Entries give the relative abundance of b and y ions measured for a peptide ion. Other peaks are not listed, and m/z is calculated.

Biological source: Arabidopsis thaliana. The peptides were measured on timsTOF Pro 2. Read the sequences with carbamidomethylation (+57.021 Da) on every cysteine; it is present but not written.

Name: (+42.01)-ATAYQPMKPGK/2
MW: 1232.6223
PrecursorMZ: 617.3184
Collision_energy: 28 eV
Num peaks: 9
286.140 493 b3+
301.187 999 y3+
429.282 534 y4+
449.203 301 b4+
560.323 410 y5+
657.375 890 y6+
785.434 593 y7+
948.497 370 y8+
1019.534 292 y9+

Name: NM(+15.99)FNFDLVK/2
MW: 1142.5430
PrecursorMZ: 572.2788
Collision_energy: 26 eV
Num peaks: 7
262.086 999 b2+
474.292 601 y4+
621.361 461 y5+
670.265 517 b5+
735.404 601 y6+
785.292 405 b6+
882.472 175 y7+

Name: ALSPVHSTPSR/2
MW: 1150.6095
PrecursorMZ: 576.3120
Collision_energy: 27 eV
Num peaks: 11
272.160 848 b3+
359.204 848 y3+
460.251 999 y4+
468.282 885 b5+
547.283 893 y5+
605.341 818 b6+
684.342 333 y6+
783.411 878 y7+
793.420 651 b8+
880.464 379 y8+
967.496 333 y9+

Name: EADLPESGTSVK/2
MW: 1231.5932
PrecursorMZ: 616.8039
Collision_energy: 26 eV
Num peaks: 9
316.114 330 b3+
429.198 999 b4+
491.282 273 y5+
578.314 490 y6+
707.357 304 y7+
804.410 786 y8+
900.395 216 b9+
917.494 346 y9+
1032.521 258 y10+

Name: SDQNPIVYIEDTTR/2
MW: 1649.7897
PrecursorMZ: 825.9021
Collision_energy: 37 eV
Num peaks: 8
331.125 478 b3+
445.168 999 b4+
492.241 793 y4+
621.284 654 y5+
754.373 539 b7+
897.431 527 y7+
996.500 61 y8+
1206.636 490 y10+

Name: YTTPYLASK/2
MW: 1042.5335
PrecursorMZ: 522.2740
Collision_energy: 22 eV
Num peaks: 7
265.118 164 b2+
366.166 999 b3+
418.266 749 y4+
581.329 480 y5+
678.382 953 y6+
779.430 821 y7+
880.477 717 y8+

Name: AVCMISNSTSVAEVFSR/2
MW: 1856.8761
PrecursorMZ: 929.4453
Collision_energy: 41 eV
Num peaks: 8
409.219 396 y3+
462.184 801 b4+
575.268 551 b5+
708.367 999 y6+
807.436 921 y7+
995.516 95 y9+
1150.523 413 b11+
1283.623 190 y12+

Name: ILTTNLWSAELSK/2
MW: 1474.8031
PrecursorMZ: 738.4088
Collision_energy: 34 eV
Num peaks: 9
429.271 821 b4+
543.314 950 b5+
634.341 752 y6+
820.420 396 y7+
842.477 999 b7+
933.504 524 y8+
1047.547 712 y9+
1148.595 959 y10+
1249.642 761 y11+

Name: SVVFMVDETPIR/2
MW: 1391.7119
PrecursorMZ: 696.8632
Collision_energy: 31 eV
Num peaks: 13
286.176 374 b3+
385.256 313 y3+
433.245 643 b4+
486.303 736 y4+
564.285 484 b5+
615.346 502 y5+
663.353 932 b6+
730.373 319 y6+
829.441 999 y7+
960.482 723 y8+
1008.471 570 b9+
1107.550 276 y9+
1206.619 582 y10+

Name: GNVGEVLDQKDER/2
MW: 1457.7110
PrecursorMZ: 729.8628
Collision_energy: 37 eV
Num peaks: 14
271.140 999 b3+
304.162 616 y2+
457.204 662 b5+
547.283 290 y4+
556.273 674 b6+
669.357 407 b7+
675.342 621 y5+
784.384 494 b8+
790.369 674 y6+
903.453 314 y7+
1002.521 401 y8+
1131.564 407 y9+
1188.585 517 y10+
1287.654 110 y11+

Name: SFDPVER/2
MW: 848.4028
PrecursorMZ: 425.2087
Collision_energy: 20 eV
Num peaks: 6
304.162 602 y2+
350.135 889 b3+
403.230 595 y3+
500.283 940 y4+
615.310 999 y5+
762.378 279 y6+

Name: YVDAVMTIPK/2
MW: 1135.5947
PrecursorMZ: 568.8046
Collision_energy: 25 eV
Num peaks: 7
378.166 753 b3+
449.203 460 b4+
458.297 254 y4+
589.338 642 y5+
688.406 373 y6+
874.470 999 y8+
973.539 785 y9+